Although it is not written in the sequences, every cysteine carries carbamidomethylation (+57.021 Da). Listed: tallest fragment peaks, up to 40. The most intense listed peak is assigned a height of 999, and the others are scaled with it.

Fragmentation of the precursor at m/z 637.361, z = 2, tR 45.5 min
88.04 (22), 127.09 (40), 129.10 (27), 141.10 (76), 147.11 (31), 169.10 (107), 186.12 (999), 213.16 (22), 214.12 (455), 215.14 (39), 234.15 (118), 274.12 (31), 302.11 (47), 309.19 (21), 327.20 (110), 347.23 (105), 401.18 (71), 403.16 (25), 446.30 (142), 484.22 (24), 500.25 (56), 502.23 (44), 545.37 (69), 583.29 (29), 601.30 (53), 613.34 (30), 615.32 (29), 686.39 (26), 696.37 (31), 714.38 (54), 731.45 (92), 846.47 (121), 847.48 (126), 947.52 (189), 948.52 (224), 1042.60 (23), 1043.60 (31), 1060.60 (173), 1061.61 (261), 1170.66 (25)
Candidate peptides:
- NVLTDWVVISK (confidence 99%)
Formula: C59H96N14O17
Theoretical neutral mass: 1272.7078 Da
Intensity explained: 81%
Bond coverage: 9 of 10
Identified fragments: a2 at 186.12 | b2 at 214.12 | y8 isotope at 948.52 | y8 at 947.52 | y9 at 1060.60 | y4 at 446.30 | y7 isotope at 847.48 | y7 at 846.47 | y2 at 234.15 | b3 at 327.20 | y3 at 347.23 | y6 at 731.45 | internal DWV at 401.18 | y5 at 545.37 | internal DWVV at 500.25 | internal DW at 302.11 | internal TDWV at 502.23 | internal LT at 215.14 | internal DW-CO at 274.12 | y9-H2O isotope at 1043.60 | y1 at 147.11 | y1-H2O at 129.10 | internal TDW at 403.16 | y9-H2O at 1042.60 | imm D at 88.04 | internal VL at 213.16 | b3-H2O at 309.19

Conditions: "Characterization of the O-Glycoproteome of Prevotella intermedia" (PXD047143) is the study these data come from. Material from Prevotella intermedia ATCC 25611 = DSM 20706 was analysed. Sample details: strain: ATCC 25611. Proteins were digested with trypsin. The peptides were measured on Orbitrap Fusion Lumos.